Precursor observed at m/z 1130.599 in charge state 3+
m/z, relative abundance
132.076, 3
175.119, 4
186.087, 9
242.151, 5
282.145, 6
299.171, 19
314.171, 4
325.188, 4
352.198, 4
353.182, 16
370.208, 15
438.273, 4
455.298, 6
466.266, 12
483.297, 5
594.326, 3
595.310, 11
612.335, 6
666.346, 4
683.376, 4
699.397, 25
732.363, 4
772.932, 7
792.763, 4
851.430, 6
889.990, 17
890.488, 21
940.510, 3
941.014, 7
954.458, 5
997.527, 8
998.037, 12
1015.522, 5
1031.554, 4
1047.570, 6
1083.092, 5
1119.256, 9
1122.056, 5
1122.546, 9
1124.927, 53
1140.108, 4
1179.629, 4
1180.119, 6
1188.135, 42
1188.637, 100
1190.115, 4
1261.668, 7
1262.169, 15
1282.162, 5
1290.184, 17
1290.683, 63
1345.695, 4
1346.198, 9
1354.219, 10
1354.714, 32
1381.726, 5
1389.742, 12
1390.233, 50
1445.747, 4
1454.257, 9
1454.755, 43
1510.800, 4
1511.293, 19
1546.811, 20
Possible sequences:
#1 QGIALEAQGFPNAVNTPHFPSVILRPGQSSTR | very strong, 99%
Formula: C150H237N45O45; Calculated monoisotopic mass: 3388.7640 Da; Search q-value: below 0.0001; Source protein: Aldose 1-epimerase (Amuc_1309, B2URP8); Protein positions: 281-312; Observed mass: 3388.775 Da
Assigned peaks:
y1 175.119
b2 186.087
int(GIA) 242.151
b3-NH3 282.145
b3 299.171
int(ALE) 314.171
b4-H2O 352.198
b4-NH3 353.182
b4 370.208
a5 455.298
b5-NH3 466.266
b5 483.297
b6-H2O 594.326
b6-NH3 595.310
b6 612.335
b7-NH3 666.346
b7 683.376
y13++ 699.397
y7 732.363
y14++ 772.932
b9-NH3 851.430
y16++ 889.990
y16++ M+1 890.488
y17++ 940.510
y17++ M+1 941.014
y18++ 997.527
y18++ M+1 998.037
b10 1015.522
prec-NH3+++ 1124.927
y22-NH3++ 1179.629
y22++ 1188.135
y22++ M+1 1188.637
y23++ 1261.668
y23++ M+1 1262.169
y24++ 1290.184
y25-NH3++ 1345.695
y25-NH3++ M+1 1346.198
y25++ 1354.219
y26++ 1389.742
y27-NH3++ 1445.747
y27++ 1454.257
y28++ 1510.800

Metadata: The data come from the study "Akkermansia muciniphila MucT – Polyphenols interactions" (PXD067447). The origin of the sample is Akkermansia muciniphila ATCC BAA-835. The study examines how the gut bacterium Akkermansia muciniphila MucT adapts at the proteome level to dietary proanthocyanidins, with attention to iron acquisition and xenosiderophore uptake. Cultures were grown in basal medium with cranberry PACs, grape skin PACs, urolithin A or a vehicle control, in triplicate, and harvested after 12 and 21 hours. Sample details: strain: MucT (ATCC BAA-835); material: cells; medium: basal medium; treatment: vehicle control; time: 21 h. Peptides were generated by digestion with trypsin. Fragmentation was carried out by HCD, with Orbitrap Exploris 480 as the instrument.